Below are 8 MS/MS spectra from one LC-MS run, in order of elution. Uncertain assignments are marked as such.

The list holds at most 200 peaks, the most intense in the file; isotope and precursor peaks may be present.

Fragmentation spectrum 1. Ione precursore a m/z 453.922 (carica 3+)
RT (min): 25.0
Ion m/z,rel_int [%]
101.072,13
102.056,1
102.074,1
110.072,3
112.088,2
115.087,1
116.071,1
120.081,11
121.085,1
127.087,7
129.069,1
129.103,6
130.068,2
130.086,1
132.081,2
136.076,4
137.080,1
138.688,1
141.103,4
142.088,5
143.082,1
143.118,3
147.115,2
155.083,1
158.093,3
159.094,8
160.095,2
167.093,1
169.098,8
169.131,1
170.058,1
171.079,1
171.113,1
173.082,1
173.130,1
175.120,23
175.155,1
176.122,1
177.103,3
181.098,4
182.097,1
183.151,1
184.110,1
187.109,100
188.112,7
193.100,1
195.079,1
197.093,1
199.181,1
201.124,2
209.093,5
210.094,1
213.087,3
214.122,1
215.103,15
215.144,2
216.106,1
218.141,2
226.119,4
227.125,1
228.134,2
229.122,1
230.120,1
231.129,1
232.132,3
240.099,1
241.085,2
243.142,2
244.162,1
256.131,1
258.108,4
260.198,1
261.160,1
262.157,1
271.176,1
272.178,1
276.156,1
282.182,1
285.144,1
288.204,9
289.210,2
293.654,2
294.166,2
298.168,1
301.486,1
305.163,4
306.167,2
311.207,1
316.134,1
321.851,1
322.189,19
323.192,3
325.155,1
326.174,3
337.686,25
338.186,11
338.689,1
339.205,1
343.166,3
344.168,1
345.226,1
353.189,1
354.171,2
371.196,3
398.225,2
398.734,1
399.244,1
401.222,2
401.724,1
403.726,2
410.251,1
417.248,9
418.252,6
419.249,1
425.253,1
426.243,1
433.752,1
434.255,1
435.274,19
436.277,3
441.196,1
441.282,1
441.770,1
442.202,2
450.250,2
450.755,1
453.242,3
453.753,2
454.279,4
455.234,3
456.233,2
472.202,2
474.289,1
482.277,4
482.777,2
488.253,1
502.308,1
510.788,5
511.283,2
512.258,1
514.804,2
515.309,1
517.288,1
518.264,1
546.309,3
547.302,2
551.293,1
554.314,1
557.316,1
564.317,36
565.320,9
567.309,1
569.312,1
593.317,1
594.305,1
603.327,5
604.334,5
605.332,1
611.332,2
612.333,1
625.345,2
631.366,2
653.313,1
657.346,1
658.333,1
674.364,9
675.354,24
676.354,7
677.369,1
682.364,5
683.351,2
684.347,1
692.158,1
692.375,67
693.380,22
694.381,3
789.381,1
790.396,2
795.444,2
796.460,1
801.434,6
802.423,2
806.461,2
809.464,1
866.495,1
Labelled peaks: 175.120 y1 +R, 288.204 y2 +L, 417.248 y3 +E, 611.332 y4 +H(cam), 682.364 y5 +A, 795.444 y6 +L, 398.225 y6++, 866.495 y7 +A, 433.752 y7++, 482.277 y8++ +P, 510.788 y9++ +G, 593.317 b11++, 158.093 y1-NH3, 271.176 y2-NH3, 399.244 y3-H2O, 594.305 y4-NH3, 209.093 b2-H2O, 102.056 a1, 110.072 imm H, 112.088 imm R-NH3, 176.122 y1 13C, 210.094 b2-H2O 13C, 289.210 y2 13C, 434.255 y7++ 13C, 482.777 y8++ 13C, 612.333 y4 13C
Candidate sequences:
1) EPLGPALAH(cam)ELR, probability 40%
Precursor neutral mass: 1358.744 Da

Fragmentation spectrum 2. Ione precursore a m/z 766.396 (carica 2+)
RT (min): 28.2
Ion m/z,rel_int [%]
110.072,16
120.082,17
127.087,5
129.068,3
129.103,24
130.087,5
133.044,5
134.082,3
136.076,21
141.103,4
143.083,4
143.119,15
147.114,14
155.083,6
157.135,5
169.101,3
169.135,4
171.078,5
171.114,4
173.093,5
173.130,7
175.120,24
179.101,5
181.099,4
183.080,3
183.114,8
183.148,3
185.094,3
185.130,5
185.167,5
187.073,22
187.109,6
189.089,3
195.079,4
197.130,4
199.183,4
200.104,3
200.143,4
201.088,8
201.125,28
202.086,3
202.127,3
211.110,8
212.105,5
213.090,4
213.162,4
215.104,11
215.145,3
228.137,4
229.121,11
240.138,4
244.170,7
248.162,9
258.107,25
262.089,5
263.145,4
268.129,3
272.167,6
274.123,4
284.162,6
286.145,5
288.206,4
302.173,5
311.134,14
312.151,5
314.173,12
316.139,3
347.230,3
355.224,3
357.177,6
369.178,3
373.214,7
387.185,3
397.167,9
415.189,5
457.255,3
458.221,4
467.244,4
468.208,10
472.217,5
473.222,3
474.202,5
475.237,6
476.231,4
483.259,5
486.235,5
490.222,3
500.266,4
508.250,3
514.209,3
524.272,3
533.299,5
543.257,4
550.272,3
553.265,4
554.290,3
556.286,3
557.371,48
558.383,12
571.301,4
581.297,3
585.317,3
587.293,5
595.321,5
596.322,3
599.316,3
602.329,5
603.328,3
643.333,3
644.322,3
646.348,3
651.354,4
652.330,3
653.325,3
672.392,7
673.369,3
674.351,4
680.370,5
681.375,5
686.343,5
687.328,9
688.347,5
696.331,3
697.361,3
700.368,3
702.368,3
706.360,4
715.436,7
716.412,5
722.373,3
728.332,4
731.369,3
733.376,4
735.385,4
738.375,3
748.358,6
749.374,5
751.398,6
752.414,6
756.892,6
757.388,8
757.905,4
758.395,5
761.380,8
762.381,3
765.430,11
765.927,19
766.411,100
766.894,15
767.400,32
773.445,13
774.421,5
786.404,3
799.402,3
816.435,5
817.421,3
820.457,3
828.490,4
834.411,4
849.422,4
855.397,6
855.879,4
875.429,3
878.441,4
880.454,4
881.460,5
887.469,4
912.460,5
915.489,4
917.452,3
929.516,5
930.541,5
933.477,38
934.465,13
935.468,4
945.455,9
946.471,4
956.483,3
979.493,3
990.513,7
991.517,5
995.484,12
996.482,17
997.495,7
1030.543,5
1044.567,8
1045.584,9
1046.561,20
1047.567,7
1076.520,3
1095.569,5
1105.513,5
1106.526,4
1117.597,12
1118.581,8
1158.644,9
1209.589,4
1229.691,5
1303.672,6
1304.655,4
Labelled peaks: none
Candidate sequences: no confident match
Precursor neutral mass: 1530.777 Da

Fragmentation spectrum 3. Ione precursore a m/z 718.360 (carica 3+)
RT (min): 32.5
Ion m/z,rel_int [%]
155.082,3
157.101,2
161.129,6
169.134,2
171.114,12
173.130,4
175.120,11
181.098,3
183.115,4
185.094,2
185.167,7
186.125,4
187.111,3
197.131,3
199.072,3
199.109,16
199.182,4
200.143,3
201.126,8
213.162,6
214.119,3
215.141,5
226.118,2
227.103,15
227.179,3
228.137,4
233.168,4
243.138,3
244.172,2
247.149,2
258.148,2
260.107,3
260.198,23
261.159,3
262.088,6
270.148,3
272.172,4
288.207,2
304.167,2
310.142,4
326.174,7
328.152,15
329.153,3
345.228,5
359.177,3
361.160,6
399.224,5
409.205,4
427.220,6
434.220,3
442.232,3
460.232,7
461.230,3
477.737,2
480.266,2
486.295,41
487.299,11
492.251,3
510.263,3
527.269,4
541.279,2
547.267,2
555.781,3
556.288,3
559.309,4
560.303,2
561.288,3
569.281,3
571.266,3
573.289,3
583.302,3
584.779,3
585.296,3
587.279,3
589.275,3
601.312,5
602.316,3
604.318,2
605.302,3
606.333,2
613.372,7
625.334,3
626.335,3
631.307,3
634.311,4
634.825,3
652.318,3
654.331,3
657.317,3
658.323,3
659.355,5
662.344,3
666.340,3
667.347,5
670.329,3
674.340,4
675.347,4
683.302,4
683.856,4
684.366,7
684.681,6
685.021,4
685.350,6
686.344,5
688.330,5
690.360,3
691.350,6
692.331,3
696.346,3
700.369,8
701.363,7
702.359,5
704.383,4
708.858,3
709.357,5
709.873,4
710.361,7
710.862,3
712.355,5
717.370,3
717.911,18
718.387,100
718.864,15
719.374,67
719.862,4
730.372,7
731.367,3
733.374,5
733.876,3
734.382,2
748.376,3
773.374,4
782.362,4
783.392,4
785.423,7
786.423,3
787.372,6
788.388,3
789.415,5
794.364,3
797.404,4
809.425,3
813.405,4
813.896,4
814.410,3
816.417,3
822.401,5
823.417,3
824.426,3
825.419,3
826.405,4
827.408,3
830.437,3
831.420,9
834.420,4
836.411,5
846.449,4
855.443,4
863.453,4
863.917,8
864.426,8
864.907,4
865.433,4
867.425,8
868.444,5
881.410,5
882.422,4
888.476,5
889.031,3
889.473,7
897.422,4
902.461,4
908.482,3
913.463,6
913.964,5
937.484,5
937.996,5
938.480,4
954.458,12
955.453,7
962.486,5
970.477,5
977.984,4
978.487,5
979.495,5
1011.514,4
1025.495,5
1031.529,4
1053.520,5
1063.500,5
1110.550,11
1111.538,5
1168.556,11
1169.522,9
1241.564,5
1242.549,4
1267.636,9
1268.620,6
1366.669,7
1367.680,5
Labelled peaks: none
Candidate sequences: no peptide assigned
Precursor neutral mass: 2152.058 Da

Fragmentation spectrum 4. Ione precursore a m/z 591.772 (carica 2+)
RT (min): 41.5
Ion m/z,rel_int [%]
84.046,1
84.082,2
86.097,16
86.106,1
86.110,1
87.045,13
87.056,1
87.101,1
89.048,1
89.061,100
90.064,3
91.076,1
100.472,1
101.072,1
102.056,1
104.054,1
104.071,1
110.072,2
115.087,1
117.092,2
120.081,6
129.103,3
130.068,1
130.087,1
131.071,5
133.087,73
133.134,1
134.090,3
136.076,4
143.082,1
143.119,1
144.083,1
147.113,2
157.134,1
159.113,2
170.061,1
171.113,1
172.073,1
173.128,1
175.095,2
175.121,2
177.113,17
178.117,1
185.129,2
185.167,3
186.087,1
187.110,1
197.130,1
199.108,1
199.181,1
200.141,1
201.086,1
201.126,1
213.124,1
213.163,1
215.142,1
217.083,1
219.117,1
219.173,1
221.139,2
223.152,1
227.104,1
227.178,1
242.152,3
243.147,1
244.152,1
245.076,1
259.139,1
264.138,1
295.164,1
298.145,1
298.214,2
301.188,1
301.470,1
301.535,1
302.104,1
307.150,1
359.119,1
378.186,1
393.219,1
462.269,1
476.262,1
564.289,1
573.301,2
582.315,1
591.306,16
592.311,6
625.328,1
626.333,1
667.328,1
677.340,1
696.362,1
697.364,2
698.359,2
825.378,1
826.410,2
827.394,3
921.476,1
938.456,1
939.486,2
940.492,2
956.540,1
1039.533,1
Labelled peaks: none
Candidate sequences: no confident match
Precursor neutral mass: 1181.529 Da

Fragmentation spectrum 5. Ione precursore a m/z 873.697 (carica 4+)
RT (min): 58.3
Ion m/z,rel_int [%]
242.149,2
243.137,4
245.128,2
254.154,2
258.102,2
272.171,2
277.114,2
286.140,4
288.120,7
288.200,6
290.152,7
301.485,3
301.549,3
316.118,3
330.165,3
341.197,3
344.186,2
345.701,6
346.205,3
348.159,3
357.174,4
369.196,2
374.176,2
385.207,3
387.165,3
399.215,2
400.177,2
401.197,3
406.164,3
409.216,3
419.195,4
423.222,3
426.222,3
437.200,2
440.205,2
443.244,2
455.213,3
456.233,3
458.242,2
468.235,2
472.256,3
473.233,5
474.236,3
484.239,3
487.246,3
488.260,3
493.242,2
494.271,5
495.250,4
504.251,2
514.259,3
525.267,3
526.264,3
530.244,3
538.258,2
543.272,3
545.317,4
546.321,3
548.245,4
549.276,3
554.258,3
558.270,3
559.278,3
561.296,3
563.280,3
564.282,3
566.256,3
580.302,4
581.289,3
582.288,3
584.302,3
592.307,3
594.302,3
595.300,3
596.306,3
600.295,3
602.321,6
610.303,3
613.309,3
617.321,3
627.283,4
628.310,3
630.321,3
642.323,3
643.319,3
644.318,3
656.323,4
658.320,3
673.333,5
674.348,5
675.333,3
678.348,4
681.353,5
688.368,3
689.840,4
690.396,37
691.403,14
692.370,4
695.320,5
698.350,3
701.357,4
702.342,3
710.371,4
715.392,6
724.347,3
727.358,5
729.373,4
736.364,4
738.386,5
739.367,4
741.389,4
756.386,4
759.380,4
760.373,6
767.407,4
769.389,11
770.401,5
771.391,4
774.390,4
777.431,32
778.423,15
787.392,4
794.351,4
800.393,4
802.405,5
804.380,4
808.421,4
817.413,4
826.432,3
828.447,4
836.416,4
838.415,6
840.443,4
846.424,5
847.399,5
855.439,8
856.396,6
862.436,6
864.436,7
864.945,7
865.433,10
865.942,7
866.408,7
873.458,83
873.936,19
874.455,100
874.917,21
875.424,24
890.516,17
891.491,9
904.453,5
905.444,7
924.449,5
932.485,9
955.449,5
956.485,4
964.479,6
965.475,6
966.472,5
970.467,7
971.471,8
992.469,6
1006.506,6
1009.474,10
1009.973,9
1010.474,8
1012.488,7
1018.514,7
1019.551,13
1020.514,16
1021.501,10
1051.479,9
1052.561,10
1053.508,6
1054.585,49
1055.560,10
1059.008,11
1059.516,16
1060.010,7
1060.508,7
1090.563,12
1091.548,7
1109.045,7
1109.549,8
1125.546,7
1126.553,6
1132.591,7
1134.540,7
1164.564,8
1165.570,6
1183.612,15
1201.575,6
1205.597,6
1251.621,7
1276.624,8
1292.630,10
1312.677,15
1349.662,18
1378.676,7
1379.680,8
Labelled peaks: 494.271 y4, 690.396 y6 +PV, 345.701 y6++, 777.431 y7 +S, 890.516 y8 +L, 1019.551 y9 +E, 1205.597 y11 +DA, 688.368 y13++ +VA, 802.405 y15++ +EV, 956.485 y17++ +H(cam)N, 1020.514 y19++ +AG, 1134.540 y21++ +NN, 846.424 y24+++ +GLV, 769.389 b8, 955.449 b9 +W, 1012.488 b10 +G, 1125.546 b11 +L, 563.280 b11++, 1009.474 b19++, 673.333 b19+++, 1059.008 b20++ +V, 739.367 b21+++ +V, 1201.575 b23++ +AD, 594.302 y11-H2O++, 630.321 y12-NH3++, 729.373 y14-NH3++, 1292.630 b25-H2O++, 1349.662 b26-NH3++, 741.389 a8, 286.140 int VAD, 330.165 int ELS, 357.174 int VADA, 385.207 int VVAD, 458.242 int TGLW, 346.205 y6++ 13C, 691.403 y6 13C, 1009.973 b19++ 13C, 1010.474 b19++ 13C2, 1059.516 b20++ 13C, 1060.010 b20++ 13C2, 1060.508 b20++ 13C3, 1126.553 b11 13C
Candidate sequences:
1) AHTTSTGLWGLVNNAGH(cam)NEVVADAELSPVATFR, probability 60%
2) AHTTSTGLWGLVNNAGHNE(cam)VVADAELSPVATFR, probability 10%
Precursor neutral mass: 3490.759 Da

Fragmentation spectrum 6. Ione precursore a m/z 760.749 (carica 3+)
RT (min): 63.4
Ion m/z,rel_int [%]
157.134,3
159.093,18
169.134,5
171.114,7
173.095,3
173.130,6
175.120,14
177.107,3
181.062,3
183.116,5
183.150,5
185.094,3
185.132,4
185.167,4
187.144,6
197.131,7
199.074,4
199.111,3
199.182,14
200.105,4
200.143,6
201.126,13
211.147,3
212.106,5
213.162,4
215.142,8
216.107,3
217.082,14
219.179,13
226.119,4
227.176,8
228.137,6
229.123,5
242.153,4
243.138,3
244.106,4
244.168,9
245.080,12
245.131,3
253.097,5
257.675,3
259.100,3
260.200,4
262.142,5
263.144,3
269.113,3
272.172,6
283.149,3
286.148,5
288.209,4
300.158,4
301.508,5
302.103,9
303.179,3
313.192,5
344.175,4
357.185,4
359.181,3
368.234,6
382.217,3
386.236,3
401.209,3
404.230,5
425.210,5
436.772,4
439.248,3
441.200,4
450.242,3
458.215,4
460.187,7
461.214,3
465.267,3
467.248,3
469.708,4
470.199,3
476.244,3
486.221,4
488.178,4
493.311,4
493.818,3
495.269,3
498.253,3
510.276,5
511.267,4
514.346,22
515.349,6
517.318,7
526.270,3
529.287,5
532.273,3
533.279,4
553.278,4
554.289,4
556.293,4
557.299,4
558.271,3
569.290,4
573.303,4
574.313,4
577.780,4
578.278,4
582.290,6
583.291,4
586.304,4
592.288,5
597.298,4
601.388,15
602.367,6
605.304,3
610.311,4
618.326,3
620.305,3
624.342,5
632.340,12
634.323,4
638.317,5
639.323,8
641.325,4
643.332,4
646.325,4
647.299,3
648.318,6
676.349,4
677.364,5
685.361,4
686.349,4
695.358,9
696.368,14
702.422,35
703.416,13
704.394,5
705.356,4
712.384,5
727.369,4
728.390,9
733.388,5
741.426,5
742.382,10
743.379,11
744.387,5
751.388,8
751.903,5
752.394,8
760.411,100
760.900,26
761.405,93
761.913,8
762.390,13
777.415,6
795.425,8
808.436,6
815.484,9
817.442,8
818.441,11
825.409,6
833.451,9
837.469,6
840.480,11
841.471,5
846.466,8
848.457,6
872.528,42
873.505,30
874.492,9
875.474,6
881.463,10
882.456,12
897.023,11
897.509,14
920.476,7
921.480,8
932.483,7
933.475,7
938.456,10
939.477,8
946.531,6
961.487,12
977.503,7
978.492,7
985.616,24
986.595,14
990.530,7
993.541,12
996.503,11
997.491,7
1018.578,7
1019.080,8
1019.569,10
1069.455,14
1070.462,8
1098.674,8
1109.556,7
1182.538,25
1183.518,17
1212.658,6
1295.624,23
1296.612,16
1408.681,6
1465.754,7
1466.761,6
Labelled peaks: 514.346 y5, 257.675 y5++, 702.422 y7 +TS, 815.484 y8 +I, 872.528 y9 +G, 436.772 y9++, 985.616 y10 +L, 493.311 y10++, 1098.674 y11 +I, 840.480 y16++, 897.023 y17++ +L, 1018.578 y19++ +GW, 245.080 b2 +DE, 302.103 b3 +G, 488.178 b4 +W, 469.708 b8++, 1069.455 b9 +M, 1182.538 b10 +L, 1295.624 b11 +I, 648.318 b11++, 1408.681 b12 +L, 1465.754 b13 +G, 932.483 b17++, 996.503 b19++ +AG, 217.082 a2, 460.187 a4, 226.119 int PAG, 368.234 int PAGK(me), 159.093 imm W, 515.349 y5 13C, 1019.080 y19++ 13C, 1070.462 b9 13C, 1466.761 b13 13C
Candidate sequences:
1) DEGWLAEHMLILGITSPAGK(me)K, probability 75%
2) DEGWLAEHMLILGITSPAGKK(me), probability 5%
Protein's organism: Homo sapiens | Precursor neutral mass: 2279.225 Da

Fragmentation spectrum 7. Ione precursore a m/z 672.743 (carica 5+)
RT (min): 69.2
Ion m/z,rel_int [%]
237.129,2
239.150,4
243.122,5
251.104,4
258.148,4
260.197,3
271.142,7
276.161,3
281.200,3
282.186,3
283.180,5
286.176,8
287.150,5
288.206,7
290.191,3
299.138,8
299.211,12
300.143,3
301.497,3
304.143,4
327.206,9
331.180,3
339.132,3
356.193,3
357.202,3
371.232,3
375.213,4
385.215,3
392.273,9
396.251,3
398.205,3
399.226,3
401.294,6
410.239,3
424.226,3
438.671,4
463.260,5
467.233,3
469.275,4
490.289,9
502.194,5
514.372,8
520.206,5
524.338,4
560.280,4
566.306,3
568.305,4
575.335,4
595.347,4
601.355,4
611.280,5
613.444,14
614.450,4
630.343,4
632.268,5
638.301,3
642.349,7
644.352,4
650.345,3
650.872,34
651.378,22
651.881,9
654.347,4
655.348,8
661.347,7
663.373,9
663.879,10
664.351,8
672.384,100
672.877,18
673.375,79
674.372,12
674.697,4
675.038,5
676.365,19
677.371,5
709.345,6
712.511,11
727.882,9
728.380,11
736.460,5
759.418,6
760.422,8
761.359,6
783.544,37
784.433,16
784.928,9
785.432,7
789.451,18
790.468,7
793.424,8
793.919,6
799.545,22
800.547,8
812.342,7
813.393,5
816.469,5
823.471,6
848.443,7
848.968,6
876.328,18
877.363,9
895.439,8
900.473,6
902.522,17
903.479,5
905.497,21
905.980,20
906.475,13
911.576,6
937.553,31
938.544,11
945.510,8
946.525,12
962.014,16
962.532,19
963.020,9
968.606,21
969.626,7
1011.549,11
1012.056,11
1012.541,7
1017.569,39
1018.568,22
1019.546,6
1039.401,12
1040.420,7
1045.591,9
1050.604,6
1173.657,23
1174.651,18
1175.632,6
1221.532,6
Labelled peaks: 287.150 y5++, 816.469 y7 +K(me)T, 945.510 y8 +E, 399.226 y10+++ +LH, 727.882 y12++ +C(cam)V, 784.433 y13++ +L, 848.443 y14++ +Q, 962.014 y16++ +LN, 1011.549 y17++ +V, 674.697 y17+++, 304.143 b2 +RM(ox), 632.268 b5 +PC(cam)A, 876.328 b7 +ED, 438.671 b7++, 1039.401 b8 +Y, 520.206 b8++, 812.342 b7-CH4SO, 1221.532 b10-H2O, 675.038 y17+++ 13C, 728.380 y12++ 13C, 1012.056 y17++ 13C
Candidate sequences:
1) RM(ox)PC(cam)AEDYLSVVLNQLC(cam)VLHEK(me)TPVSDR, probability 25%
2) RM(ox)PC(cam)AEDYLSVVLNQLC(cam)VLHEKTPVSD(me)R, probability 5%
Precursor neutral mass: 3358.679 Da

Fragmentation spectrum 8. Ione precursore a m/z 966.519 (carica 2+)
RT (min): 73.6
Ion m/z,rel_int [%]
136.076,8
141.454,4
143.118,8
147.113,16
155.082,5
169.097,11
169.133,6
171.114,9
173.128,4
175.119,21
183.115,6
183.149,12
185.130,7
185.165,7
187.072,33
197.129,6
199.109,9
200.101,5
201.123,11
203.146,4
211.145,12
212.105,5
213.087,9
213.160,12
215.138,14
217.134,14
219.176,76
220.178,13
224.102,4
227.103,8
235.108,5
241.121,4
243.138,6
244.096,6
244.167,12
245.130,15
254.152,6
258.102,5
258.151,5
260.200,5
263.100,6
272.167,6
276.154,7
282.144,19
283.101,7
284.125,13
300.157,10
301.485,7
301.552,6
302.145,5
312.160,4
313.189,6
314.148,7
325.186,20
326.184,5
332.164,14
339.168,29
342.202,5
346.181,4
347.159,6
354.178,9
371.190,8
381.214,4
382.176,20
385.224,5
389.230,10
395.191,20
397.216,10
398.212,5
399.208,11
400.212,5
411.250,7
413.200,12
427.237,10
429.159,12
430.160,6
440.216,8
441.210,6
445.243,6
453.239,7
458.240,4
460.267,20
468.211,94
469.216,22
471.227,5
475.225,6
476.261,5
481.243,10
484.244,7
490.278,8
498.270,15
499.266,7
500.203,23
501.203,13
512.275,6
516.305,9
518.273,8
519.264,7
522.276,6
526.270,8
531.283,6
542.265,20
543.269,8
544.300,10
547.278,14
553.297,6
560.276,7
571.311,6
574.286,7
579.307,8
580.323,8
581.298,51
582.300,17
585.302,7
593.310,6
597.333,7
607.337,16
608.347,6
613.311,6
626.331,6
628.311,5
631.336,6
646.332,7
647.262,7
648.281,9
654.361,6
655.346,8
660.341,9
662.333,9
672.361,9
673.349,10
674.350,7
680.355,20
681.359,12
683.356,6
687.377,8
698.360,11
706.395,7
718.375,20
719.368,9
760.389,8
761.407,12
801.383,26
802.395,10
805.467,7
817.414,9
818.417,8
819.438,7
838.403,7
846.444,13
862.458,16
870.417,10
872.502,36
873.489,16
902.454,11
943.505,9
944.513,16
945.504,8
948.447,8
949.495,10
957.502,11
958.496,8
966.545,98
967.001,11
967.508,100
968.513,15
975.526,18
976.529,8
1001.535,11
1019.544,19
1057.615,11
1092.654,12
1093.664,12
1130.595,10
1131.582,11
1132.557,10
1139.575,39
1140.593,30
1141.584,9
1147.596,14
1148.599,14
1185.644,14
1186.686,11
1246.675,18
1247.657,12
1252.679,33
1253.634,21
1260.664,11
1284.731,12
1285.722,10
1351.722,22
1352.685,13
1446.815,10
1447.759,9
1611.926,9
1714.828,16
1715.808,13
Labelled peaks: 147.113 y1 +K, 276.154 y2 +E, 460.267 y4 +AL, 607.337 y5 +F, 1139.575 y11, 1252.679 y12 +I, 1351.722 y13 +V, 282.144 b3 +LN(-nh3)A, 339.168 b4 +G, 468.211 b5 +E, 581.298 b6 +I, 680.355 b7 +V, 949.495 y9-H2O, 1446.815 y14-H2O, 1447.759 y14-NH3, 817.414 y16-NH3++, 183.115 a2, 254.152 a3, 440.216 a5, 553.297 a6, 957.502 p-H2O++, 300.157 int GEI, 342.202 int EIV, 371.190 int AGEI, 469.216 b5 13C, 582.300 b6 13C, 681.359 b7 13C
Candidate sequences:
1) LN(-nh3)AGEIVIGDGGFVFALEK, probability 70%
Precursor neutral mass: 1931.023 Da

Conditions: Taxon: Homo sapiens. Recorded for this sample: material: kidney biopsy, formalin-fixed paraffin-embedded; clinical group: focal segmental glomerulosclerosis (children). Digestion enzyme: trypsin. Instrument: Q Exactive HF; fragmentation: HCD.